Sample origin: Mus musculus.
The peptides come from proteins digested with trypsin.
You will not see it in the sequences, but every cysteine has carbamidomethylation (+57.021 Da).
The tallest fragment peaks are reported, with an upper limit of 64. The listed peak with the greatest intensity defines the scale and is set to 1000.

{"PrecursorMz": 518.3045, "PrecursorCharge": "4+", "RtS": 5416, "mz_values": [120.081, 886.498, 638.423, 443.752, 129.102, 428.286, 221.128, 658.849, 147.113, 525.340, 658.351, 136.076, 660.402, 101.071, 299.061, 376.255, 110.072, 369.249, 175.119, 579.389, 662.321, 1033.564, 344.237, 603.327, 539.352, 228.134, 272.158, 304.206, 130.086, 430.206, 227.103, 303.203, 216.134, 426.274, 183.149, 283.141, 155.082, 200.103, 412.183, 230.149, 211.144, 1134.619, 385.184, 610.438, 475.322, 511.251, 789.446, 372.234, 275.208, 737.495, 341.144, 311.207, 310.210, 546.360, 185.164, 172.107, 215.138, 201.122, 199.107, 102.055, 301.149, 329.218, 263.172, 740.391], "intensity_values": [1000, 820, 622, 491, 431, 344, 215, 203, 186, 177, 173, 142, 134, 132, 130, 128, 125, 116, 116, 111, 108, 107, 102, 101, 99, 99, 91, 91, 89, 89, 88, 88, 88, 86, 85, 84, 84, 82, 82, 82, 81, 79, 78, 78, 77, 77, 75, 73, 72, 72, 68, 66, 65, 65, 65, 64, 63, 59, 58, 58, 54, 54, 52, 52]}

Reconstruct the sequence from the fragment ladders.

The 4+ precursor at m/z 518.3045 corresponds to a neutral mass of 2069.189 Da.

Series: y; read from: C-terminus; start: water plus a proton (19.018):
y1 147.113: +128.095 = K
y2 275.208: +128.095 = K
y3 376.255: +101.047 = T
y4 475.322: +99.067 = V
y5 546.360: +71.038 = A
y6 660.402: +114.042 = N
y7 789.446: +129.044 = E
y8 886.498: +97.052 = P
y9 1033.564: +147.066 = F
y10 1134.619: +101.055 = T
Whole peptide (MH+) minus the last y ion: 935.58 = an unresolved gap

b ions in order from the N-terminus, measured from a proton (1.007):
b2 216.134: +215.127 = maybe K + S; order not shown
b3 329.218: +113.084 = L/I
b4 428.286: +99.068 = V
b5 525.340: +97.054 = P
b6 638.423: +113.083 = L/I
b7 737.495: +99.072 = V

b 737.495 plus y 1134.619 differs from the neutral mass plus two protons by 199.09 = maybe A + Q; order not shown

Partial sequence: {215.127}LVPLV{199.09}TFPENAVTKK. Each L may be isoleucine.

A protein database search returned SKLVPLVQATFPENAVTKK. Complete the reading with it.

The gap of 215.127 is SK, calculated 215.127.
The gap of 199.09 is QA, calculated 199.096.
Peptide mass: 2069.188 Da (calculated).

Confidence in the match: 99%
Labelled peaks:
- immonium Q, 101.071
- immonium E, 102.055
- immonium F, 120.081
- y1-H2O, 129.102
- y1-NH3, 130.086
- y1, 147.113
- int. QA-CO, 172.107
- int. PL-CO, 183.149
- b2-NH3, 199.107
- int. QA, 200.103
- int. VT, 201.122
- int. PL, 211.144
- b2, 216.134
- int. PE, 227.103
- int. VQ, 228.134
- int. TK, 230.149
- b5++, 263.172
- int. AVT, 272.158
- y2, 275.208
- int. QAT-H2O, 283.141
- int. QAT, 301.149
- int. LVP, 310.210
- b3-H2O, 311.207
- b3, 329.218
- int. PEN, 341.144
- b7++, 369.249
- y3, 376.255
- int. PENA, 412.183
- b4, 428.286
- y8++, 443.752
- y4, 475.322
- int. PENAV, 511.251
- b5, 525.340
- y5, 546.360
- y11++, 603.327
- b6, 638.423
- y12-H2O++, 658.351
- y12-NH3++, 658.849
- y6, 660.402
- b7, 737.495
- y7, 789.446
- y8, 886.498
- y9, 1033.564
- y10, 1134.619